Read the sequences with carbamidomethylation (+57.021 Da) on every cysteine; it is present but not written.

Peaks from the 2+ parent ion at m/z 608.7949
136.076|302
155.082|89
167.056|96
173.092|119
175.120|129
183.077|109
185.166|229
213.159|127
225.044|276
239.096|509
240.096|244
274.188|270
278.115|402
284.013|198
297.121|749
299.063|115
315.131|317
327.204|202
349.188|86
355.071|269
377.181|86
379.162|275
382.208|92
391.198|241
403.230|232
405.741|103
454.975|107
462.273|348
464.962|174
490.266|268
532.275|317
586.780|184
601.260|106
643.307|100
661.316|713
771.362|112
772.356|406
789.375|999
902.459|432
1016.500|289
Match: EANLQEEEVR (very high, 99%)
Modifications: none | Molecular formula: C49H81N15O21 | Calculated monoisotopic mass: 1215.5731 Da | Precursor mass error: +1.7 ppm | Share of listed intensity explained: 51% | Cleavages seen: 8 of 9 | Protein: RNA-binding protein with multiple splicing (RBPMS, Q93062) | Organism: Homo sapiens | Observed mass: 1215.575 Da | Residues whose order the peaks leave open: E1-A2
Peak assignments: y1 = 175.120 | y2 = 274.188 | y3 = 403.230 | y4 = 532.275 | y5 = 661.316 | y6 = 789.375 | y7 = 902.459 | y8 = 1016.500 | b3 = 315.131 | y5-18 = 643.307 | y6-18 = 771.362 | y6-17 = 772.356 | b2-18 = 183.077 | b3-18 = 297.121 | a2 = 173.092

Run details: Species of origin: Homo sapiens. Precursor fragmentation: HCD.